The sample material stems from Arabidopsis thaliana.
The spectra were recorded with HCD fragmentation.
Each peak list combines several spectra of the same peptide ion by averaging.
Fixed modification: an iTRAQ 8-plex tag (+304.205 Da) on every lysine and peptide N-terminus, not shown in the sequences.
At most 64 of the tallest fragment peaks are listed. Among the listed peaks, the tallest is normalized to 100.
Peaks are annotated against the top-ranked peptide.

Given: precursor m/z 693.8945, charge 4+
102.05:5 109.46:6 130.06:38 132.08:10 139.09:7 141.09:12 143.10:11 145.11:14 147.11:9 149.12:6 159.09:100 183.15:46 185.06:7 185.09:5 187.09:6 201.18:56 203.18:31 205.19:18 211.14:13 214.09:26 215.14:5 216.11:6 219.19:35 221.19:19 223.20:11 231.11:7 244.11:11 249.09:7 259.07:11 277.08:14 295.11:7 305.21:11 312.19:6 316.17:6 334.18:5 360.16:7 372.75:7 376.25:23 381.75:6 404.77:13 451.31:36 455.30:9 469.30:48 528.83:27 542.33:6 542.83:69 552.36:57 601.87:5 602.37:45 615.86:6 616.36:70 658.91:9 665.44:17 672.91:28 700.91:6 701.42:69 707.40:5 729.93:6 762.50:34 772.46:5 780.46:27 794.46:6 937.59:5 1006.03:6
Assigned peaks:
451.31,y1
552.36,y2
665.44,y3
762.50,y4
381.75,y4(2+)
376.25,b1
404.77,b2(2+)
937.59,b3
469.30,b3(2+)
542.83,b4(2+)
616.36,b5(2+)
672.91,b6(2+)
701.42,b7(2+)
794.46,b8(2+)
1006.03,b11(2+)
372.75,y4-H2O(2+)
183.15,int. PL-CO
211.14,int. PL
215.14,int. LT
216.11,int. GW-CO
244.11,int. GW
249.09,int. M(+15.99)E-CO
259.07,int. M(+15.99)E-H2O
277.08,int. M(+15.99)E
295.11,int. FM(+15.99)
312.19,int. PLT
102.05,Imm-E
159.09,Imm-W
305.21,cleaved tag
Proposed peptides:
1. AKEFFLGWFM(+15.99)EPLTK (fairly high, 85%)
2. AKEFFLGW(+15.99)FMEPLTK (very low, 10%)
Too few site-determining ions to place the modification firmly.
Modifications: oxidation on M10
Formula: C112[13C]21H202N27[15N]3O31S
Calculated mass: 2771.5489 Da
Matched intensity: 59%
Protein: Myrosinase 2 (TGG2, Q9C5C2)
Residues: 307-321
Species: Arabidopsis thaliana
Order not shown by the fragments: F9-E11